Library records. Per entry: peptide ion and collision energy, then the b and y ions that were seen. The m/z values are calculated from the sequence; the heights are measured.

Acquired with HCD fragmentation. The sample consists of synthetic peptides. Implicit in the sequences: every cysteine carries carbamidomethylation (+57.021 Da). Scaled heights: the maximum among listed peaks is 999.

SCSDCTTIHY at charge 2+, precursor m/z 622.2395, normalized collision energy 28
[996.409, 999] y8
[248.070, 459] b2
[319.140, 325] y2
[909.377, 235] y7
[794.350, 175] y6
[578.724, 143] y9 2+
[634.320, 133] y5
[533.272, 102] y4
[432.224, 56] y3
[335.102, 52] b3
[182.081, 47] y1
[450.129, 42] b4
[397.679, 18] y6 2+
[531.703, 15] b9 2+
[610.160, 13] b5
[925.339, 10] b8
[1156.440, 9] y9
[455.192, 7] y7 2+
[498.708, 7] y8 2+

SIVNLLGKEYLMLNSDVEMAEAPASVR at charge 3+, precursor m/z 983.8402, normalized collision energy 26
[529.309, 999] y5
[800.426, 634] y8
[729.389, 615] y7
[600.346, 605] y6
[931.467, 550] y9
[1060.509, 548] y10
[1230.709, 296] b11
[1361.750, 274] b12
[201.123, 185] b2
[175.119, 179] y1
[527.319, 174] b5
[1159.578, 173] y11
[1117.625, 168] b10
[838.458, 137] b15 2+
[640.403, 131] b6
[1274.604, 128] y12
[681.378, 115] b12 2+
[615.858, 114] b11 2+
[1474.834, 98] b13
[954.562, 92] b9
[414.235, 85] b4
[737.921, 85] b13 2+
[945.506, 82] b17 2+
[1175.587, 82] b21 2+
[1010.027, 80] b18 2+
[794.942, 78] b14 2+
[895.971, 75] b16 2+
[361.219, 72] y3
[1268.643, 68] y23 2+
[274.187, 63] y2
[300.192, 57] b3
[477.785, 28] b9 2+

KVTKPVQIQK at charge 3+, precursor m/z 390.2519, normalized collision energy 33
[712.435, 999] y6
[147.113, 448] y1
[516.314, 221] y4
[275.171, 175] y2
[388.255, 169] y3
[615.382, 142] y5
[420.769, 101] y7 2+
[840.530, 99] y7
[457.313, 93] b4
[329.218, 91] b3
[781.493, 83] b7
[471.293, 69] y8 2+
[520.827, 66] y9 2+
[228.171, 40] b2
[391.250, 40] b7 2+
[941.578, 37] y8

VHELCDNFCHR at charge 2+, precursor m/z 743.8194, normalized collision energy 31
[1250.504, 999] y9
[237.135, 683] b2
[694.285, 586] y10 2+
[1121.462, 581] y8
[366.177, 433] b3
[733.320, 240] y5
[1008.377, 220] y7
[848.347, 170] y6
[619.277, 118] y4
[312.178, 109] y2
[175.119, 106] y1

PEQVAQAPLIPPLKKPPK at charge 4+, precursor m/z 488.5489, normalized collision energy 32
[452.803, 999] y8 2+
[614.413, 870] y11 2+
[904.598, 673] y8
[147.113, 665] y1
[409.944, 657] y11 3+
[525.267, 646] b5
[454.230, 639] b4
[355.161, 476] b3
[653.325, 387] b6
[341.218, 317] y3
[404.276, 286] y7 2+
[171.113, 195] y3 2+
[227.103, 183] b2
[509.345, 179] y9 2+
[244.166, 147] y2
[724.362, 116] b7
[807.545, 92] y7
[649.932, 92] y12 2+
[433.623, 71] y12 3+
[565.887, 65] y10 2+
[469.313, 63] y4